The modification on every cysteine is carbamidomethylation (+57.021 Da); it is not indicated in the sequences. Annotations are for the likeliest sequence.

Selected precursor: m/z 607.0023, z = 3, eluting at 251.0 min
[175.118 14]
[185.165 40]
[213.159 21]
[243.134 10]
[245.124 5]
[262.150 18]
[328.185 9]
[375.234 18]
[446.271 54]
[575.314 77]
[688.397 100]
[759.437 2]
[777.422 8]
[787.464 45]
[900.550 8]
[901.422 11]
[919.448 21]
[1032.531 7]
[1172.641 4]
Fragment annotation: y1 at 175.118 | a2 at 185.165 | b2 at 213.159 | internal-LE at 243.134 | y2-NH3 at 245.124 | y2 at 262.150 | b3 at 328.185 | y3 at 375.234 | y4 at 446.271 | y5 at 575.314 | y6 at 688.397 | y7 at 787.464 | y8 at 900.550 | b10 at 919.448 | b11 at 1032.531
Plausible peptides:
- VLDAFTGSGALVLEALSR - 0.99
Elemental formula: C81H135N21O26; Mass error: -2.0 ppm; Bond coverage: 10 of 17; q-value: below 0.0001; Protein: Ribosomal RNA small subunit methyltransferase D (PP_5114, Q88CR6); Position in protein: 65-82; Stretches of unproven order: V1-L2, A4-A10

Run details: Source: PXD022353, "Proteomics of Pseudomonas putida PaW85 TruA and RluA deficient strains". Sample species: Pseudomonas putida KT2440. Recorded for this sample: strain: PaW85 (KT2440 isogenic); material: whole cells; genotype: rluA deletion; medium: M9 glucose + casamino acids; time: mid-log phase. The peptides result from digestion with trypsin. These spectra were measured on LTQ Orbitrap XL.